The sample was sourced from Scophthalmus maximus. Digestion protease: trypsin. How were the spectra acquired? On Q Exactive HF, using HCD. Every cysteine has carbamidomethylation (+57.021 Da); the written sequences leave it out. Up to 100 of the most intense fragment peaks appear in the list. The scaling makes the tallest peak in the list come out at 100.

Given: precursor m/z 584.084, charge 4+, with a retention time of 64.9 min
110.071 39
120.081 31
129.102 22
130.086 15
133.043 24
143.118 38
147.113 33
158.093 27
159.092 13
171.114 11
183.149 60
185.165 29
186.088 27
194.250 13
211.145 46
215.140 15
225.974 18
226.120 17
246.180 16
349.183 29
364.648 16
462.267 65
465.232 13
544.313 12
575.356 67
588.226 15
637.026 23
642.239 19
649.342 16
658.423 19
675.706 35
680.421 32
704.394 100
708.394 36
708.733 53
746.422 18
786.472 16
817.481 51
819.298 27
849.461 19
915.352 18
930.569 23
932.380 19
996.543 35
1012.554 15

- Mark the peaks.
  - y10(2+), 575.356
- y8(2+), 462.267
- a2, 183.149
- y18(3+)+i, 708.733
- b2, 211.145
- Imm-H, 110.071
- y18(3+), 708.394
- y1, 147.113
- y12(2+), 680.421
- Imm-F, 120.081
- Imm-C(cam), 133.043
- y16(3+), 637.026
- y1-18, 129.102
- y6, 658.423
- b11(2+), 649.342
- y2, 246.180
- y7, 786.472
- y17(2+), 1012.554
- y1-17, 130.086

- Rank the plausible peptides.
  - PLVDFCNKPILLHQVEALVK 0.99

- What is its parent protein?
  mannose-1-phosphate guanylyltransferase (gmppb, A0A2U9BEP8), residues 24 to 43 (other genes whose proteins hold it: 1).

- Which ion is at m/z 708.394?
  That's y18(3+) at m/z 708.394, in other words the last 18 residues (VDFCNKPILLHQVEALVK), charge 3+.

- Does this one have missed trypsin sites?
  No site was missed.

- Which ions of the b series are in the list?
  b2 and b11.